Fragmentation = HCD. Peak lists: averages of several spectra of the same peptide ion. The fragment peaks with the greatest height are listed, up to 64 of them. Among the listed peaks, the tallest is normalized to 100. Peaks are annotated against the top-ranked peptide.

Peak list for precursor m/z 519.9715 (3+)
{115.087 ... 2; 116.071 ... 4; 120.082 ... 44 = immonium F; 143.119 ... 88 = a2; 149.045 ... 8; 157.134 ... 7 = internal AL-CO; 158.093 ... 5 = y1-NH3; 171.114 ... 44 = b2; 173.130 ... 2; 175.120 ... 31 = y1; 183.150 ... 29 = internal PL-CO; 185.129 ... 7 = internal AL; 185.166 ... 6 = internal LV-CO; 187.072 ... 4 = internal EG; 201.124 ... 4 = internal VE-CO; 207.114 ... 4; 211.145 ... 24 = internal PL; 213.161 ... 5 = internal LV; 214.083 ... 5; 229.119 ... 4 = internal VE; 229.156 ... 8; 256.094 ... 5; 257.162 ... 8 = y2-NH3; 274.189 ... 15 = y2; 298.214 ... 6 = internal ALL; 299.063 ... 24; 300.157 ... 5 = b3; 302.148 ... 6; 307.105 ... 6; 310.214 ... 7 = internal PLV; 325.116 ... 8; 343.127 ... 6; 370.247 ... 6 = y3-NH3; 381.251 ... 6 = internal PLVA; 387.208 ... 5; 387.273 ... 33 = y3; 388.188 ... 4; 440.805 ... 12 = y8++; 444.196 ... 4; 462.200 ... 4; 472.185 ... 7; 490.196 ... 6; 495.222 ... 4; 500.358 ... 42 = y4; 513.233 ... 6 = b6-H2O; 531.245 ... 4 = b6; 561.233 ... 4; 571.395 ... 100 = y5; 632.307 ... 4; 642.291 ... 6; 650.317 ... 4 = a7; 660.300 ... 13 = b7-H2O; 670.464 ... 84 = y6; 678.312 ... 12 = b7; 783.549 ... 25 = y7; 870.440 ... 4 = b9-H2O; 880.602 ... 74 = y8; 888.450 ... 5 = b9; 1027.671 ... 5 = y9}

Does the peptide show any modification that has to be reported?
None to report.

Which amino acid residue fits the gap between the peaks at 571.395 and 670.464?
Gap 99.069: valine (V), residue mass 99.068.

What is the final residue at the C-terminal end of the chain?
R, that is, arginine.

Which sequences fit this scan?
{"AVEGSSFPLVALLVR": 0.99}

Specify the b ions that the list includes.
b2, b3, b6, b7 and b9.

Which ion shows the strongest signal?
The peak at m/z 571.395 belongs to y5, i.e. the last 5 residues (ALLVR), charge 1+.

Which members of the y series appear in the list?
y1, y2, y3, y4, y5, y6, y7, y8 and y9.

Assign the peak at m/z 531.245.
Identity of m/z 531.245: b6 - the first 6 residues (AVEGSS), charge 1+.